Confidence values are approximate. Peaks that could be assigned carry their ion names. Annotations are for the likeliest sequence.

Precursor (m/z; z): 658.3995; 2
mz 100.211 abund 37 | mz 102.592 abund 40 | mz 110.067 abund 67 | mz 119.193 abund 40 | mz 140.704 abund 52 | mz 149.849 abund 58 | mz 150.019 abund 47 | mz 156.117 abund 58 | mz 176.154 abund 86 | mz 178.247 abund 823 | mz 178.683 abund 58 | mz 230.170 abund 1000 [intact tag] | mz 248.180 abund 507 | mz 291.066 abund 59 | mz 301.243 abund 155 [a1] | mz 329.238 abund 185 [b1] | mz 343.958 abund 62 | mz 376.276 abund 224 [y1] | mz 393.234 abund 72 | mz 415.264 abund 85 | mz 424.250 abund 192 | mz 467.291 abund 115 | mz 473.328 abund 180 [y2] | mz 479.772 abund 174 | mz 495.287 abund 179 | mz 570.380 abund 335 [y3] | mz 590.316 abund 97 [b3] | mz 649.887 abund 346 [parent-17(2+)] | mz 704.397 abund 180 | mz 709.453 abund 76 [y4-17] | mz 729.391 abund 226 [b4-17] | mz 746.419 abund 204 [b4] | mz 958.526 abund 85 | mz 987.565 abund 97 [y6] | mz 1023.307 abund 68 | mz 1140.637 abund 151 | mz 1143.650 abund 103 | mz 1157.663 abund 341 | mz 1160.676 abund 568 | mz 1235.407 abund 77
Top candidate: [+229.1629]-VTC[+57.0215]RPPK[+229.1629] [very high]
Formula: C52[13C]8H104N14[15N]2O14S; Precursor error: -0.2 ppm; Matched intensity: 42%; Cleavages seen: 5 of 6; From protein: E3 ubiquitin-protein ligase RNF213 (RNF213, Q63HN8); Protein positions: 2130-2136; Precursor neutral mass: 1314.784 Da

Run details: This one is from Homo sapiens. The study measures time-resolved protein secretion of the hepatocyte cell lines HepG2 and HepaRG after acute-phase stimulation with IL1b or IL6, using short serum-free collection windows over several days. It also tests ADAM and matrix metalloprotease inhibitors, such as TAPI-0, for their effect on cell surface shedding. Samples were multiplexed with TMT labels. Protease: trypsin. Data were collected on Q Exactive.